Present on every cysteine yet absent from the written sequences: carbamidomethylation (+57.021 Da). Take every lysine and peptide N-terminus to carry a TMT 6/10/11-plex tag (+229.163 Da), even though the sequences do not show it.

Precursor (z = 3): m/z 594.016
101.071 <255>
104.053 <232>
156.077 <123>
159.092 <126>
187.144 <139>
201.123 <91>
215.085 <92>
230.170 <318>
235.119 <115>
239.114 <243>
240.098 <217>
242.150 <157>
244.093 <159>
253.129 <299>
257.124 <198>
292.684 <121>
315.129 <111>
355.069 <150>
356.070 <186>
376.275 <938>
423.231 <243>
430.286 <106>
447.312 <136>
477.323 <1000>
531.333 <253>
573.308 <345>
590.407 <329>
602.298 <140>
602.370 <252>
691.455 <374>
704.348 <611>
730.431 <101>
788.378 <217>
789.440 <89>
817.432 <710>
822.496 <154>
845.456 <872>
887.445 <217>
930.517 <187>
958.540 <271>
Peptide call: SLTAQDLMTLTK (very high)
Mods: only the fixed ones; Monoisotopic mass: 1779.0218 Da; Bonds covered: 10 of 11; Neutral mass: 1779.026 Da; Residues whose order the peaks leave open: S1-L2
Peaks accounted for: immonium Q 101.071; immonium M 104.053; intact tag 230.170; internal QD 244.093; internal AQD 315.129; y1 376.275; b2 430.286; y2 477.323; b3 531.333; y3 590.407; b4 602.370; y4 691.455; b5 730.431; y5 822.496; b6 845.456; b7 958.540

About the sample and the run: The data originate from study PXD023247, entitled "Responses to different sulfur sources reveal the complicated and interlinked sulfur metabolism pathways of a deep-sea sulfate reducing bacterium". The sample was sourced from Oceanidesulfovibrio marinus. Sample details: run type: fraction series; strain: CS1; material: cells. The peptides come from proteins digested with trypsin. The measurements used Q Exactive Plus as the mass spectrometer and HCD for fragmentation.